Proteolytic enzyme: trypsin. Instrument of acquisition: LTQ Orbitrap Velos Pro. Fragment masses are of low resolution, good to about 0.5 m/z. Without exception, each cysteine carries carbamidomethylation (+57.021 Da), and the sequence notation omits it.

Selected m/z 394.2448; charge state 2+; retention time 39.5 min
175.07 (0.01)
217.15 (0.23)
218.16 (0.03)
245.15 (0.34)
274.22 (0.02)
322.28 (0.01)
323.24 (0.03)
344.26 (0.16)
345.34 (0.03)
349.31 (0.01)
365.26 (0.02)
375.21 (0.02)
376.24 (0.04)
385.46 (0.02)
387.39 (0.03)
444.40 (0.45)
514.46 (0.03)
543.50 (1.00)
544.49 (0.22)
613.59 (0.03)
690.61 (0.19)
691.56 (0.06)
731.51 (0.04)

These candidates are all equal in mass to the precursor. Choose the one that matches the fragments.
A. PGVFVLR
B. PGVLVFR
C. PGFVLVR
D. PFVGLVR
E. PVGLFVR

Answer: D

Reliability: 99%
Interpreted peaks: 543.50 y5 | 444.40 y4 | 245.15 b2 | 217.15 a2 | 544.49 y5 iso1 | 690.61 y6 | 344.26 b3 | 691.56 y6 iso1 | 514.46 b5 | 613.59 b6 | 387.39 y3 | 274.22 y2